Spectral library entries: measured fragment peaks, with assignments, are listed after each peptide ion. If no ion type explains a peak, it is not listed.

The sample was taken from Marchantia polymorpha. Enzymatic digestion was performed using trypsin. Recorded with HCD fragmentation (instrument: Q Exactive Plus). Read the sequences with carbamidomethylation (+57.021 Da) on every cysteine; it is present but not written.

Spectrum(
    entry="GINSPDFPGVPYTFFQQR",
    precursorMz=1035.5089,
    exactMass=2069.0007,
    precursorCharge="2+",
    mz=[120.079, 143.115, 171.110, 174.087, 175.119, 202.082, 213.087, 254.149, 285.155, 300.119, 303.177, 344.192, 354.177, 360.154, 372.188, 401.219, 414.158, 417.175, 431.236, 447.185, 514.226, 566.254, 578.303, 613.298, 670.341, 703.336, 713.324, 714.310, 725.373, 731.335, 743.878, 826.419, 849.917, 956.479, 966.469, 967.455, 984.477, 1086.535, 1185.611, 1242.623, 1339.677, 1486.746, 1601.781, 1698.826],
    abundance=[3, 7, 9, 3, 5, 11, 9, 4, 10, 4, 4, 3, 3, 10, 9, 2, 3, 3, 5, 4, 3, 3, 7, 8, 6, 3, 9, 11, 6, 12, 4, 6, 5, 4, 3, 4, 8, 100, 4, 9, 81, 9, 4, 16],
    label=["imm(F)", "a2", "b2", "int NS-CO", "y1", "int NS", "int PD", "int PGV", "b3", "int SPD", "y2", "a4", "b4-H2O", "int PDF", "b4", "int FPGV", "int NSPD", "int DFPG", "y3", "int SPDF", "int PDFPG", "b6-H2O", "y4", "y10-NH3^2", "y11^2", "a7", "b7-H2O", "b7-NH3", "y5", "b7", "y12^2", "y6", "y14^2", "a10", "b10-H2O", "b10-NH3", "b10", "y8", "y9", "y10", "y11", "y12", "y13", "y14"]
)
Estimated probability: 99%